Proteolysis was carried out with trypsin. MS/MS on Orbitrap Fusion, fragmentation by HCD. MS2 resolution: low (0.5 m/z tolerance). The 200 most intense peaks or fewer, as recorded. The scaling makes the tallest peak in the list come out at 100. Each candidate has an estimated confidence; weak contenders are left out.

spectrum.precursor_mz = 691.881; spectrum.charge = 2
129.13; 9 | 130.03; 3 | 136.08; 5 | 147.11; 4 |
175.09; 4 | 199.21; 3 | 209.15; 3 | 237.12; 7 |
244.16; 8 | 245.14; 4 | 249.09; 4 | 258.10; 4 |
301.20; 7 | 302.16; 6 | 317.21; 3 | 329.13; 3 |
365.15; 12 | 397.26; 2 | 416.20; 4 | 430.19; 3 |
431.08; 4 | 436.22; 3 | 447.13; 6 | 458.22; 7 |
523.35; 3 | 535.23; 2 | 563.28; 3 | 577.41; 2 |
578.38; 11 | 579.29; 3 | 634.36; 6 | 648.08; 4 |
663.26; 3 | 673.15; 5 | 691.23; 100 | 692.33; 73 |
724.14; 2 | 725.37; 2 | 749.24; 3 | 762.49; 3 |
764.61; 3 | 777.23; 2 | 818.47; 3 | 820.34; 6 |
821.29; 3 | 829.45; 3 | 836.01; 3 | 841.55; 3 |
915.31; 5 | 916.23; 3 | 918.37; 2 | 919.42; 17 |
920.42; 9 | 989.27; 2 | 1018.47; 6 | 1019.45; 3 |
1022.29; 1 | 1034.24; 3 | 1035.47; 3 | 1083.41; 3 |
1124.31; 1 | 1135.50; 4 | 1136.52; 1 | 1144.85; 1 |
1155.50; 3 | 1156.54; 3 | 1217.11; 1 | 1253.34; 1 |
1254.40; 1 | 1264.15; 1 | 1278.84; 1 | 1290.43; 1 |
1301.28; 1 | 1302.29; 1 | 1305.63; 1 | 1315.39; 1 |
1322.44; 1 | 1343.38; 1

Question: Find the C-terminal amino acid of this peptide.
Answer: It is arginine (R).

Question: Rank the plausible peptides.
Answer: VQHVVADAGAFLR (0.99)

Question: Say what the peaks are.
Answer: y1 = 175.09; b3 = 365.15; a4 = 436.22; b4-NH3 = 447.13; a5 = 535.23; y11^2+ = 578.38; y6 = 634.36; y8 = 820.34; y8 M+1 = 821.29; y9 = 919.42; y9 M+1 = 920.42; y10 = 1018.47; y10 M+1 = 1019.45; y11 = 1155.50

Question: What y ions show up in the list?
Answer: y1, y6, y8, y9, y10 and y11.

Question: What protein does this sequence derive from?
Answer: RNA-binding protein NOB1 (nob1.S, Q6VEU0), residues 13 to 25 (not unique: other genes encoding it, 1).

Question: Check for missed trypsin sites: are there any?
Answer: None.